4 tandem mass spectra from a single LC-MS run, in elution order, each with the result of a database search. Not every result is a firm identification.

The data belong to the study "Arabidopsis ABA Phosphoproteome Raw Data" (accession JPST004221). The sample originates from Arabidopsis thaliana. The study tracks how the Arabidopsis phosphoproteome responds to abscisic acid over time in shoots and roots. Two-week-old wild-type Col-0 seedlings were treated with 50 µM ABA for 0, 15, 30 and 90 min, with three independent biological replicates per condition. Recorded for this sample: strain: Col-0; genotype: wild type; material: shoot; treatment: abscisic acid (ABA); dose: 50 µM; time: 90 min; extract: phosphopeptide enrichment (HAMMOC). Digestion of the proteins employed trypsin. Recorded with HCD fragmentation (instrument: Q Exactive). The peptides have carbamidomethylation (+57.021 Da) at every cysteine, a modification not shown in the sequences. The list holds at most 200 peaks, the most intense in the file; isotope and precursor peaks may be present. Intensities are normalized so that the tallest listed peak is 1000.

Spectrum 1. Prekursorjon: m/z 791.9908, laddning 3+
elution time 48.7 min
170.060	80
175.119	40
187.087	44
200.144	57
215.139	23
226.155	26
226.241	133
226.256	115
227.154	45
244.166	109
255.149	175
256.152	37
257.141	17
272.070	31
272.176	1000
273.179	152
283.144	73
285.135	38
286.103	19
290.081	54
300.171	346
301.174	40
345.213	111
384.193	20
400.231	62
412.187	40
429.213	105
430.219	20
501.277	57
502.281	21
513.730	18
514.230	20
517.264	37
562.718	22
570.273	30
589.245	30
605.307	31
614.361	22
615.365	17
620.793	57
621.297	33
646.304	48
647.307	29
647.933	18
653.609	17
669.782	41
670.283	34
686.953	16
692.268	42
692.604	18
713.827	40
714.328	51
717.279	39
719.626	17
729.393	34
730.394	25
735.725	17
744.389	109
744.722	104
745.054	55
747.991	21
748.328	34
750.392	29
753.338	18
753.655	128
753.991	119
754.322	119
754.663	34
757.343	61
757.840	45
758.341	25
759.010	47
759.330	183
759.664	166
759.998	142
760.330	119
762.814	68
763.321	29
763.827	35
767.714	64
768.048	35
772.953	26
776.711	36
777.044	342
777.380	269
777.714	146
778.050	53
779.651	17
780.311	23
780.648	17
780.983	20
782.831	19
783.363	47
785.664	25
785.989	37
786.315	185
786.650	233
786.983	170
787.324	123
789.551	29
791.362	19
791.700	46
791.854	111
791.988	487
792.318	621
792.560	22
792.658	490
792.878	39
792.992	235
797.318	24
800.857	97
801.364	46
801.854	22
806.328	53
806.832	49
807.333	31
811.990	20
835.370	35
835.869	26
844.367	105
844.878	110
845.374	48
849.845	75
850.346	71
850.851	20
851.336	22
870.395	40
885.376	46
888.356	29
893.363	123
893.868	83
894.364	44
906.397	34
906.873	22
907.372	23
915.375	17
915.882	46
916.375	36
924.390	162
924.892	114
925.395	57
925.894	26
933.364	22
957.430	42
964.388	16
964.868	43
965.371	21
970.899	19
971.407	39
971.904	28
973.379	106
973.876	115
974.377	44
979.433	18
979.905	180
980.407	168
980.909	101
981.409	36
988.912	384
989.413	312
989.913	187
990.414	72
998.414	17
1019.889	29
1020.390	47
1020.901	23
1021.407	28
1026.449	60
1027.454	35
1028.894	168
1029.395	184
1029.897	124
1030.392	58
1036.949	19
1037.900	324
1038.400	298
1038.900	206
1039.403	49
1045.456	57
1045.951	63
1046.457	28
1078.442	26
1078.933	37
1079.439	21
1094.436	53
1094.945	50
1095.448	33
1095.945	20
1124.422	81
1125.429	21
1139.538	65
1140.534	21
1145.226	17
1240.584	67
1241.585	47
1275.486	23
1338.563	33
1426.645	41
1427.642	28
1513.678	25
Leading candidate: WIECSSSGETIS[Phospho]SSHEGDTPK, probability 98%
Elemental formula: C94H145N26O42PS; Error: +1.6 ppm; Measured neutral mass: 2372.951 Da
What each peak is: 215.14 is internal TI | 226.16 is y2-H2O | 244.17 is y2 | 272.07 is internal EC-H2O | 272.18 is a2 | 273.18 is a2 isotope | 290.08 is internal EC | 300.17 is b2 | 301.17 is b2 isotope | 345.21 is y3 | 429.21 is b3 | 430.22 is b3 isotope | 513.73 is y10-H3PO4++ | 514.23 is y10-H3PO4++ isotope | 517.26 is y5 | 562.72 is y10++ | 570.27 is y11-H3PO4++ | 589.25 is b4 | 620.79 is y12-H3PO4++ | 621.30 is y12-H3PO4++ isotope | 646.30 is y6 | 647.31 is y6 isotope | 669.78 is y12++ | 670.28 is y12++ isotope | 692.27 is y19+++ | 692.60 is y19+++ isotope | 713.83 is y14-H3PO4++ | 714.33 is y14-H3PO4++ isotope | 757.34 is y15-H3PO4++ | 757.84 is y15-H3PO4++ isotope | 758.34 is y15-H3PO4++ 2nd isotope | 759.33 is parent-H3PO4+++ | 759.66 is parent-H3PO4+++ isotope | 760.00 is parent-H3PO4+++ 2nd isotope | 760.33 is parent-H3PO4+++ 3rd isotope | 762.81 is y14++ | 763.32 is y14++ isotope | 763.83 is y14++ 2nd isotope | 783.36 is y7 | 786.32 is parent-NH3+++ | 786.65 is parent-NH3+++ isotope | 786.98 is parent-NH3+++ 2nd isotope | 787.32 is parent-NH3+++ 3rd isotope | 791.99 is parent+++ | 792.32 is parent+++ isotope | 792.66 is parent+++ 2nd isotope | 792.99 is parent+++ 3rd isotope | 797.32 is y15-H2O++ | 800.86 is y16-H3PO4++ | 801.36 is y16-H3PO4++ isotope | 806.33 is y15++ | 806.83 is y15++ isotope | 807.33 is y15++ 2nd isotope | 844.37 is y17-H3PO4++ | 849.85 is y16++ | 850.35 is y16++ isotope | 850.85 is y16++ 2nd isotope | 870.40 is y8 | 893.36 is y17++ | 893.87 is y17++ isotope | 894.36 is y17++ 2nd isotope | 924.39 is y18-H3PO4++ | 924.89 is y18-H3PO4++ isotope | 925.40 is y18-H3PO4++ 2nd isotope | 925.89 is y18-H3PO4++ 3rd isotope | 957.43 is y9 | 964.87 is y18-NH3++ | 965.37 is y18-NH3++ isotope | 973.38 is y18++ | 973.88 is y18++ isotope | 974.38 is y18++ 2nd isotope | 988.91 is y19-H3PO4++ | 989.41 is y19-H3PO4++ isotope | 989.91 is y19-H3PO4++ 2nd isotope | 990.41 is y19-H3PO4++ 3rd isotope | 1026.45 is y10-H3PO4 | 1027.45 is y10-H3PO4 isotope | 1028.89 is y19-H2O++ | 1029.40 is y19-H2O++ isotope | 1029.90 is y19-H2O++ 2nd isotope | 1030.39 is y19-H2O++ 3rd isotope | 1037.90 is y19++ | 1038.40 is y19++ isotope | 1038.90 is y19++ 2nd isotope | 1039.40 is y19++ 3rd isotope | 1045.46 is y20-H3PO4++ | 1045.95 is y20-H3PO4++ isotope | 1046.46 is y20-H3PO4++ 2nd isotope | 1094.44 is y20++ | 1094.95 is y20++ isotope | 1095.45 is y20++ 2nd isotope | 1095.95 is y20++ 3rd isotope | 1124.42 is y10 | 1125.43 is y10 isotope | 1139.54 is y11-H3PO4 | 1140.53 is y11-H3PO4 isotope | 1240.58 is y12-H3PO4 | 1241.59 is y12-H3PO4 isotope | 1338.56 is y12 | 1426.65 is y14-H3PO4 | 1427.64 is y14-H3PO4 isotope | 1513.68 is y15-H3PO4

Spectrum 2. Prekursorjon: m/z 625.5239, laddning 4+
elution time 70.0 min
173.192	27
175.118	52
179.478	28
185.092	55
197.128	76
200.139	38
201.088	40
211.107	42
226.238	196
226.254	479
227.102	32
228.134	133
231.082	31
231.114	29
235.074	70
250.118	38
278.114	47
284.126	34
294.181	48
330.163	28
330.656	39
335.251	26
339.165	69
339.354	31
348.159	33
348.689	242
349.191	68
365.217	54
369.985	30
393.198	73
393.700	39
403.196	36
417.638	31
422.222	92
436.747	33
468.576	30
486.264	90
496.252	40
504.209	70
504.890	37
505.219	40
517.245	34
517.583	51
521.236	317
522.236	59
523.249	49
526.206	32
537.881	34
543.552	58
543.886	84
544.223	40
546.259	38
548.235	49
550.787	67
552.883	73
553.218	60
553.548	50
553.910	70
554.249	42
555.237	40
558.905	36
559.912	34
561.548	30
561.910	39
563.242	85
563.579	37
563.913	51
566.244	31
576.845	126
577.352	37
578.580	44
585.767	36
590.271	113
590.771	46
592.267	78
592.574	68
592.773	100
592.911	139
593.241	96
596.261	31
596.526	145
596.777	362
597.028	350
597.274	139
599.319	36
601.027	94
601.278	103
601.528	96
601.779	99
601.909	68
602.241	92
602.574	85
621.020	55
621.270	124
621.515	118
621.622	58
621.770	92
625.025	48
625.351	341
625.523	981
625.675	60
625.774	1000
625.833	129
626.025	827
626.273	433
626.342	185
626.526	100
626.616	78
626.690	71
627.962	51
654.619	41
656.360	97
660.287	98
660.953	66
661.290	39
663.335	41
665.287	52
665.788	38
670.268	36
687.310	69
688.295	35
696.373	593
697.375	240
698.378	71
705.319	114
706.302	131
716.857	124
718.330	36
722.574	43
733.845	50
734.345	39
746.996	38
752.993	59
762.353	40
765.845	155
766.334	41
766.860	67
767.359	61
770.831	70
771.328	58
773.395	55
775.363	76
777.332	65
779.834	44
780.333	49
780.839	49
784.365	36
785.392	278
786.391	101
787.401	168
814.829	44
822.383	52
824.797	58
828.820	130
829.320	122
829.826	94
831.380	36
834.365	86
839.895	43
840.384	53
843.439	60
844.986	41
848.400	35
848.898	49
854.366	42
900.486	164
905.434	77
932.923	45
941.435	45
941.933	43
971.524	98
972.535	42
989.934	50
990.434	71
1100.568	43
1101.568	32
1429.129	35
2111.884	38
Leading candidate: KNYDPSETS[Phospho]EKCHFPSFAFK, probability 85%; else KNYDPSET[Phospho]SEKCHFPSFAFK, probability 5%
Same sequence; the site is what is uncertain.
Elemental formula: C109H156N27O37PS; Error: +2.0 ppm; Measured neutral mass: 2498.066 Da
What each peak is, assuming the first: 294.18 is y2 | 348.69 is y6++ | 349.19 is y6++ isotope | 365.22 is y3 | 403.20 is internal PSFA | 422.22 is y7++ | 504.21 is b4-NH3 | 521.24 is b4 | 522.24 is b4 isotope | 552.88 is b13+++ | 553.22 is b13+++ isotope | 553.55 is b13+++ 2nd isotope | 555.24 is internal EKCH | 599.32 is y5 | 601.03 is parent-H3PO4++++ | 601.28 is parent-H3PO4++++ isotope | 601.53 is parent-H3PO4++++ 2nd isotope | 601.78 is parent-H3PO4++++ 3rd isotope | 601.91 is b14+++ | 602.24 is b14+++ isotope | 602.57 is b14+++ 2nd isotope | 621.02 is parent-H2O++++ | 621.27 is parent-NH3++++ | 621.52 is parent-NH3++++ isotope | 621.77 is parent-NH3++++ 2nd isotope | 625.52 is parent++++ | 625.77 is parent++++ isotope | 626.03 is parent++++ 2nd isotope | 626.27 is parent++++ 3rd isotope | 660.29 is y16+++ | 687.31 is b6-H2O | 688.30 is b6-NH3 | 696.37 is y6 | 697.38 is y6 isotope | 698.38 is y6 2nd isotope | 705.32 is b6 | 733.85 is y12-H3PO4++ | 734.35 is y12-H3PO4++ isotope | 779.83 is b13-H3PO4++ | 780.33 is b13-H3PO4++ isotope | 780.84 is b13-H3PO4++ 2nd isotope | 784.37 is y13-H3PO4++ | 828.82 is b13++ | 829.32 is b13++ isotope | 829.83 is b13++ 2nd isotope | 834.37 is b7 | 843.44 is y7 | 848.90 is y14-H3PO4++ | 989.93 is y16++ | 990.43 is y16++ isotope

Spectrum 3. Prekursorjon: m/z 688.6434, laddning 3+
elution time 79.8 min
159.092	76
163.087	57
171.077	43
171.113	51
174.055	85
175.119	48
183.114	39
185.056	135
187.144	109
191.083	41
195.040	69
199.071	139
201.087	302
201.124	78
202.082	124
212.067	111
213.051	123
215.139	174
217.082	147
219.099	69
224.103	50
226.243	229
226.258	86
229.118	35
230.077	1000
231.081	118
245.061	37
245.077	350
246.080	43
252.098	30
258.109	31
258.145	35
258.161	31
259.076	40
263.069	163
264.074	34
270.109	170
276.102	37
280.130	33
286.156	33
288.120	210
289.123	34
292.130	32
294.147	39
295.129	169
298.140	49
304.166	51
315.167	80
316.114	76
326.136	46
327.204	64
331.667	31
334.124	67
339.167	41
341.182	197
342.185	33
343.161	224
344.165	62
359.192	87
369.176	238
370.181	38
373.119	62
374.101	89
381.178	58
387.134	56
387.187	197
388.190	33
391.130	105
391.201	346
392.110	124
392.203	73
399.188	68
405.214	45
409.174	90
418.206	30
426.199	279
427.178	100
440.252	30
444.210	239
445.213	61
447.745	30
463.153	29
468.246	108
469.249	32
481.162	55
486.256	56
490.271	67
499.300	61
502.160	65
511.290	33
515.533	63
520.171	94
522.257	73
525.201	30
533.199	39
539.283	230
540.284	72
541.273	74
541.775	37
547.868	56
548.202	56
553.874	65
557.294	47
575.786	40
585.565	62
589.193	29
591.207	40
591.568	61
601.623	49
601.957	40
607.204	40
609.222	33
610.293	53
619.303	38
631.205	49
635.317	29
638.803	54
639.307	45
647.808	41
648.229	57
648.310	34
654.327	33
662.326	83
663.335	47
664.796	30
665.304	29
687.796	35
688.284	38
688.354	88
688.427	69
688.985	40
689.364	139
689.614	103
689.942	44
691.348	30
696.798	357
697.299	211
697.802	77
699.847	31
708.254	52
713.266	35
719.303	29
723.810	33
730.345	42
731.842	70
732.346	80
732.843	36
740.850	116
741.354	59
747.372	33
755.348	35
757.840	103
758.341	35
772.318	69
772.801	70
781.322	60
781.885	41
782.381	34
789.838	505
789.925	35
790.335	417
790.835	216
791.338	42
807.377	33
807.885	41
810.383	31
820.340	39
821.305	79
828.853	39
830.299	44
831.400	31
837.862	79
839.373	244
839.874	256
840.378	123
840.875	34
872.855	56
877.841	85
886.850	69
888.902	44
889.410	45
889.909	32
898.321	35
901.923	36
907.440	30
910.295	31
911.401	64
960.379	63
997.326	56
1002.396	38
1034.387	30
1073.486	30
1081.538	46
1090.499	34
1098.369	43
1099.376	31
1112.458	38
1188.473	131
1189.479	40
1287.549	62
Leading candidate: ESAVVWGSS[Phospho]PDHLEVPM[Oxidation]K, probability 70%; else ESAVVWGS[Phospho]SPDHLEVPM[Oxidation]K, probability 20%
Same sequence; the site is what is uncertain.
Measured neutral mass: 2062.908 Da
What each peak is, assuming the first: 159.09 is W immonium | 199.07 is b2-H2O | 217.08 is b2 | 258.15 is internal SAV | 270.11 is b3-H2O | 288.12 is b3 | 289.12 is b3 isotope | 294.15 is y2 | 327.20 is y3-CH4SO | 344.17 is internal VPM[Oxidation] | 359.19 is a4 | 369.18 is b4-H2O | 370.18 is b4-H2O isotope | 387.19 is b4 | 388.19 is b4 isotope | 391.20 is y3 | 392.20 is y3 isotope | 468.25 is b5-H2O | 469.25 is b5-H2O isotope | 486.26 is b5 | 490.27 is y4 | 541.27 is y9++ | 541.78 is y9++ isotope | 575.79 is y10-H3PO4++ | 647.81 is y12-H3PO4++ | 648.31 is y12-H3PO4++ isotope | 654.33 is b6-H2O | 664.80 is y12-CH4SO++ | 665.30 is y12-CH4SO++ isotope | 696.80 is y12++ | 697.30 is y12++ isotope | 697.80 is y12++ 2nd isotope | 740.85 is y13-H3PO4++ | 741.35 is y13-H3PO4++ isotope | 757.84 is y13-CH4SO++ | 758.34 is y13-CH4SO++ isotope | 781.32 is y13-NH3++ | 789.84 is y13++ | 790.34 is y13++ isotope | 790.84 is y13++ 2nd isotope | 791.34 is y13++ 3rd isotope | 807.38 is y14-CH4SO++ | 807.89 is y14-CH4SO++ isotope | 839.37 is y14++ | 839.87 is y14++ isotope | 840.38 is y14++ 2nd isotope | 840.88 is y14++ 3rd isotope | 888.90 is y15++ | 889.41 is y15++ isotope | 889.91 is y15++ 2nd isotope | 1081.54 is y9

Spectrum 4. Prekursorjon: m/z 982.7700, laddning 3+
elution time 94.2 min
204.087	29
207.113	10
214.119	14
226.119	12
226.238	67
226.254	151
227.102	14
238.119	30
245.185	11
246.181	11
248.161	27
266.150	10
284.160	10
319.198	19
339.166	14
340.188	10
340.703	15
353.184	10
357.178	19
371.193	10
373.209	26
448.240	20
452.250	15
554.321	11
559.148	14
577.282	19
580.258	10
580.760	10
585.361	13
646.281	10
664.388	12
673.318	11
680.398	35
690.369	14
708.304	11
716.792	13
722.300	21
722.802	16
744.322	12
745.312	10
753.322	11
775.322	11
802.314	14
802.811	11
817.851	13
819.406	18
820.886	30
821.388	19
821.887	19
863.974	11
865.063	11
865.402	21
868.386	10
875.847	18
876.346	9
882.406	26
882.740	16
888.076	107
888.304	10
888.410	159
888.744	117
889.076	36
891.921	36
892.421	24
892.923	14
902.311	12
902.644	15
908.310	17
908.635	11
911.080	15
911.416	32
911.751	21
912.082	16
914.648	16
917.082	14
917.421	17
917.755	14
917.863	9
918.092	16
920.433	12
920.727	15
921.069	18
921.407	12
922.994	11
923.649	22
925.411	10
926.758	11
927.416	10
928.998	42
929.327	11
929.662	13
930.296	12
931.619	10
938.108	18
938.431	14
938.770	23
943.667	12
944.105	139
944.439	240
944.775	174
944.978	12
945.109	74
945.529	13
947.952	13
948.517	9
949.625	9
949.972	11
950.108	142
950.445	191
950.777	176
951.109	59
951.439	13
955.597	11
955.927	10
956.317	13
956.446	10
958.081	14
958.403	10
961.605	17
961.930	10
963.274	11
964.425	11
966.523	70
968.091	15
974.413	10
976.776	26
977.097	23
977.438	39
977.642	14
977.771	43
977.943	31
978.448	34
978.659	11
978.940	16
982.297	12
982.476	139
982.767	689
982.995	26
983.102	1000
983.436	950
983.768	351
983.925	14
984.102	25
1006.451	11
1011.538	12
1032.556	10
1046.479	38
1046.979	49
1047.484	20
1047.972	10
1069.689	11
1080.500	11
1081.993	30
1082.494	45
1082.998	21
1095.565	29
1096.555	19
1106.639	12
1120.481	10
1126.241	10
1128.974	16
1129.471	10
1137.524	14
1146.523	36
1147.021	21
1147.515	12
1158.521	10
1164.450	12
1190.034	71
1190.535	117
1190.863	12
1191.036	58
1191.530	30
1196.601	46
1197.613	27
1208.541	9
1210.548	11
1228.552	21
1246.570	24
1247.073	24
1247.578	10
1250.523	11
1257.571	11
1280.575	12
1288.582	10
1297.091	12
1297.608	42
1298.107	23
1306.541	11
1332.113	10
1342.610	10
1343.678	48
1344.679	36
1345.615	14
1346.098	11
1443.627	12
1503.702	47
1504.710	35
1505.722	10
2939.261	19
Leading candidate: VS[Phospho]STLSEAHGDAAHCFTLYEIEEATK, probability 60%; else VSS[Phospho]TLSEAHGDAAHCFTLYEIEEATK, probability 35%
Same sequence; the site is what is uncertain.
Measured neutral mass: 2945.288 Da
What each peak is, assuming the first: 248.16 is y2 | 319.20 is y3 | 357.18 is b4-H3PO4 | 448.24 is y4 | 577.28 is y5 | 673.32 is b14-H3PO4++ | 690.37 is y6 | 722.30 is b14++ | 722.80 is b14++ isotope | 753.32 is b15-H3PO4++ | 802.31 is b15++ | 802.81 is b15++ isotope | 819.41 is y7 | 820.89 is y13++ | 821.39 is y13++ isotope | 821.89 is y13++ 2nd isotope | 865.06 is y23+++ | 865.40 is y23+++ isotope | 875.85 is b16++ | 876.35 is b16++ isotope | 891.92 is y15++ | 892.42 is y15++ isotope | 892.92 is y15++ 2nd isotope | 950.11 is parent-H3PO4+++ | 950.45 is parent-H3PO4+++ isotope | 950.78 is parent-H3PO4+++ 2nd isotope | 951.11 is parent-H3PO4+++ 3rd isotope | 976.78 is parent-H2O+++ | 977.10 is parent-NH3+++ | 977.44 is parent-NH3+++ isotope | 977.77 is parent-NH3+++ 2nd isotope | 982.77 is parent+++ | 983.10 is parent+++ isotope | 983.44 is parent+++ 2nd isotope | 983.77 is parent+++ 3rd isotope | 1046.48 is y18++ | 1046.98 is y18++ isotope | 1047.48 is y18++ 2nd isotope | 1081.99 is y19++ | 1082.49 is y19++ isotope | 1083.00 is y19++ 2nd isotope | 1095.57 is y9 | 1128.97 is b20++ | 1129.47 is b20++ isotope | 1137.52 is b12-H3PO4 | 1146.52 is y20++ | 1147.02 is y20++ isotope | 1147.52 is y20++ 2nd isotope | 1164.45 is b11 | 1190.03 is y21++ | 1190.54 is y21++ isotope | 1191.04 is y21++ 2nd isotope | 1191.53 is y21++ 3rd isotope | 1196.60 is y10 | 1197.61 is y10 isotope | 1208.54 is b13-H3PO4 | 1246.57 is y22++ | 1247.07 is y22++ isotope | 1247.58 is y22++ 2nd isotope | 1288.58 is y23-NH3++ | 1297.09 is y23++ | 1306.54 is b13 | 1332.11 is y24-NH3++ | 1343.68 is y11 | 1344.68 is y11 isotope | 1345.62 is b14-H3PO4 | 1503.70 is y12 | 1504.71 is y12 isotope | 1505.72 is y12 2nd isotope